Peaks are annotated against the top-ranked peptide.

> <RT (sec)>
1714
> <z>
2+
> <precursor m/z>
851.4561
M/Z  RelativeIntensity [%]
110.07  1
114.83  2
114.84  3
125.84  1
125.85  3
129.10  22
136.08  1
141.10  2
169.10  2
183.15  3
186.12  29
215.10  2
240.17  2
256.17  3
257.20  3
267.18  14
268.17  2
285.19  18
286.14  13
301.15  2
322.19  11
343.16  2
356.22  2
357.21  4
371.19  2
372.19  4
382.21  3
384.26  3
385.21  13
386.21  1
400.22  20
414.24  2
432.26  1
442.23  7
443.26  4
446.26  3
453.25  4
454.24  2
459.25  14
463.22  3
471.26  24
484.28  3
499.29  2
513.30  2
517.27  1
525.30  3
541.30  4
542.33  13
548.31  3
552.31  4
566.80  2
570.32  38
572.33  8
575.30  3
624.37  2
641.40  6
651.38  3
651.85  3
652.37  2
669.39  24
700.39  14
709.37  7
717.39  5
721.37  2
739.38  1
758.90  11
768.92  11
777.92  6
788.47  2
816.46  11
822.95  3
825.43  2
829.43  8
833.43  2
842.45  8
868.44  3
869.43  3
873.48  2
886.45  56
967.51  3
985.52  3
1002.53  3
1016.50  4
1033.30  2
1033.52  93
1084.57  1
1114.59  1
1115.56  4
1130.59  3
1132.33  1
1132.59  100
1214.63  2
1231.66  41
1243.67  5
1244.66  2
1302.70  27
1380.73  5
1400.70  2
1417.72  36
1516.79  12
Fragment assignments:
322.19	y_2
459.25	y_3
572.33	y_4
700.39	y_5
829.43	y_6
886.45	y_7
1033.52	y_8
517.27	y_8++
1132.59	y_9
566.80	y_9++
1231.66	y_10
1302.70	y_11
651.85	y_11++
1417.72	y_12
709.37	y_12++
1516.79	y_13
758.90	y_13++
822.95	y_14++
186.12	b_2
285.19	b_3
400.22	b_4
471.26	b_5
570.32	b_6
669.39	b_7
816.46	b_8
873.48	b_9
1002.53	b_10
1130.59	b_11
1243.67	b_12
1380.73	b_13
768.92	b_14++
868.44	y_7-H2O
869.43	y_7-NH3
1016.50	y_8-NH3
1114.59	y_9-H2O
1115.56	y_9-NH3
1214.63	y_10-NH3
1400.70	y_12-NH3
169.10	b_2-NH3
267.18	b_3-H2O
268.17	b_3-NH3
382.21	b_4-H2O
453.25	b_5-H2O
552.31	b_6-H2O
651.38	b_7-H2O
652.37	b_7-NH3
257.20	a_3
443.26	a_5
542.33	a_6
641.40	a_7
788.47	a_8
842.45	precursor-H2O++
215.10	internal VD
286.14	internal VDA
371.19	internal EQL
385.21	internal VDAV
414.24	internal KVDA
110.07	Imm-H
First choice: GKVDAVVFGEQLHRF
Probability: 0.99
Alternatives: none close
Modified residues: none; Molecular formula: C78H120N22O21; Error: -1.3 ppm; Cleavages seen: 14 of 14

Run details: The sample under study is from Akkermansia muciniphila ATCC BAA-835. Sample conditions: strain: MucT (ATCC BAA-835); material: cells; medium: basal medium; treatment: vehicle control; time: 12 h. Proteins were proteolysed with trypsin. The spectra come from Orbitrap Exploris 480, and fragmentation was by HCD.